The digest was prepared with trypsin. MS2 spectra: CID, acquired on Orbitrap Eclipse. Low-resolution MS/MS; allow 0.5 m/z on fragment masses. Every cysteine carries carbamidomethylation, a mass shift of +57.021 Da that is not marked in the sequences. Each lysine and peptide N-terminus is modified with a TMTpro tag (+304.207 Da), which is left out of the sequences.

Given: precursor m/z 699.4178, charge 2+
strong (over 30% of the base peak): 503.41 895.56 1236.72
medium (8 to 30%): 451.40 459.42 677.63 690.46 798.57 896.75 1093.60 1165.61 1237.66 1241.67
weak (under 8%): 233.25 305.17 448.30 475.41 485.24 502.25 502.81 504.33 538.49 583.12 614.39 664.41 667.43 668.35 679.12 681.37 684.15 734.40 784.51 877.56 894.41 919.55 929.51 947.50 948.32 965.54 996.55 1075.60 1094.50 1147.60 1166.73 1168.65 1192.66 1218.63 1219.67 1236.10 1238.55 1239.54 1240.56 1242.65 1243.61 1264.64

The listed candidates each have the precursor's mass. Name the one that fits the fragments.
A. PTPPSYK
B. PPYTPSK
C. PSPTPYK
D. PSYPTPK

PTPPSYK, candidate A. b and y ions matched to peaks: 9 for A, 4 for B, 5 for C and 3 for D.

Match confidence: secure
Ions assigned:
895.56	y5
503.41	b2
690.46	prec-H2O++
798.57	y4
451.40	y1
896.75	y5 isotope
947.50	b6
475.41	a2
448.30	y5++
996.55	y6
614.39	y2
485.24	b2-H2O
784.51	b5
929.51	b6-H2O
504.33	b2 isotope
877.56	y5-H2O
948.32	b6 isotope